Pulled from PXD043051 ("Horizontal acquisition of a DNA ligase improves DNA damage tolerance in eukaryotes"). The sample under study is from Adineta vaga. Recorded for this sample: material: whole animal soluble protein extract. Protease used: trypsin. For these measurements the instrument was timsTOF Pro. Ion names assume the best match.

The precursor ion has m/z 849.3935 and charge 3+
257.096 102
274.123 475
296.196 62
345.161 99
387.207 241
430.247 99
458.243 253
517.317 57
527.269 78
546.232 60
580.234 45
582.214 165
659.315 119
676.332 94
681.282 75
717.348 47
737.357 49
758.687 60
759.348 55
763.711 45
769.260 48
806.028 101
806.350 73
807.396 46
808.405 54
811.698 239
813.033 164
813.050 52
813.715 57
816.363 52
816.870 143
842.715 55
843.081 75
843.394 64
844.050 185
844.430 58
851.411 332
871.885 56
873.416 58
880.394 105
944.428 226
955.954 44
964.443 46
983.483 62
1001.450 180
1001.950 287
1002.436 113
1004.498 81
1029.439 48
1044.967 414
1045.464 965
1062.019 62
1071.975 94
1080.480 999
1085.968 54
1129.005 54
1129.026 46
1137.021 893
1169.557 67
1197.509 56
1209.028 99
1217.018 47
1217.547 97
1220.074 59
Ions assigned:
- 274.123: b2
- 345.161: internal-C(+57.02)IA
- 387.207: b3
- 430.247: a4
- 458.243: b4
- 527.269: b5-H2O
- 546.232: y9-H2O(2+)
- 582.214: y4
- 659.315: b6
- 681.282: y5
- 759.348: y13(2+)
- 811.698: y22(3+)
- 816.363: y14(2+)
- 843.394: p-H2O(3+)
- 871.885: y15-NH3(2+)
- 880.394: y15(2+)
- 944.428: y17(2+)
- 1001.450: y18(2+)
- 1001.950: y18(2+) iso1
- 1044.967: y19(2+)
- 1045.464: y19(2+) iso1
- 1071.975: y20-NH3(2+)
- 1080.480: y20(2+)
- 1137.021: y21(2+)
Potential peptides: {"IC(+57.02)IASNGAQNAHISAEDLVSC(+57.02)C(+57.02)R": "99%"}
Calculated monoisotopic mass: 2545.1472 Da; Precursor mass error: +4.5 ppm; Precursor neutral mass: 2545.159 Da; Residues whose order the peaks leave open: G7-A8, A11-L18, S20-R23